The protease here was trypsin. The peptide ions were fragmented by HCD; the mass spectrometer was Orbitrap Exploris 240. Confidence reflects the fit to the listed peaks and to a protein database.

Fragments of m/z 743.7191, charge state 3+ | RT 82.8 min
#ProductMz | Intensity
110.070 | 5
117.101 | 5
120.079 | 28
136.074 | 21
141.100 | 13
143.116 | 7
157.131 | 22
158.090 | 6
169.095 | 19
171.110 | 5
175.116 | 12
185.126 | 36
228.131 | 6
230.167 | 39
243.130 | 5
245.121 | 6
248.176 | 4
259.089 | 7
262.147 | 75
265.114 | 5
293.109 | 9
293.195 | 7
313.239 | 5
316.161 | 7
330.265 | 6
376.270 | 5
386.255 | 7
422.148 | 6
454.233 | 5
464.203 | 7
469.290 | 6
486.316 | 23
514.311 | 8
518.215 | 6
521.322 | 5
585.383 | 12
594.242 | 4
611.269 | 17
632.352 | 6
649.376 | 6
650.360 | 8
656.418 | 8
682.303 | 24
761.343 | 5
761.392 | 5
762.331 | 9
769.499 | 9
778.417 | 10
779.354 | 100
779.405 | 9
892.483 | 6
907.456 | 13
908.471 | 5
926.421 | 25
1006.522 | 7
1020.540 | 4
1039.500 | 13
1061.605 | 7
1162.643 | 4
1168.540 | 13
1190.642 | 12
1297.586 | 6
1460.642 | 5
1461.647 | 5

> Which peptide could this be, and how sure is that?
LAVQK(tmt)YEELFPAFSDSR, very high, 99%

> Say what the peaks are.
immonium F at 120.08 | immonium Y at 136.07 | internal PA-CO at 141.10 | internal AV-CO at 143.12 | a2 at 157.13 | y1-NH3 at 158.09 | internal PA at 169.10 | internal AV at 171.11 | y1 at 175.12 | b2 at 185.13 | internal VQ at 228.13 | cleaved tag at 230.17 | internal EL at 243.13 | y2-NH3 at 245.12 | internal EE at 259.09 | y2 at 262.15 | internal YE-CO at 265.11 | internal YE at 293.11 | internal FPA at 316.16 | internal YEE at 422.15 | y4 at 464.20 | internal QK(tmt) at 486.32 | internal PAFSD at 518.22 | internal K(tmt)Y at 521.32 | internal VQK(tmt) at 585.38 | y5-NH3 at 594.24 | y5 at 611.27 | internal K(tmt)YE-H2O at 632.35 | internal QK(tmt)Y at 649.38 | internal K(tmt)YE at 650.36 | internal AVQK(tmt) at 656.42 | y6 at 682.30 | y7-H2O at 761.34 | y7-NH3 at 762.33 | b5 at 769.50 | internal QK(tmt)YE at 778.42 | y7 at 779.35 | internal K(tmt)YEE at 779.41 | y8 at 926.42 | y9 at 1039.50 | b7 at 1061.61 | a8 at 1162.64 | y10 at 1168.54 | b8 at 1190.64 | y11 at 1297.59 | y12 at 1460.64 | y12 M+1 at 1461.65

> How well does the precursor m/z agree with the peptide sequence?
Calc. m/z 743.7300, error -14.6 ppm.

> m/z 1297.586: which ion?
What appears at m/z 1297.586 is y11, namely the last 11 residues (EELFPAFSDSR), charge 1+.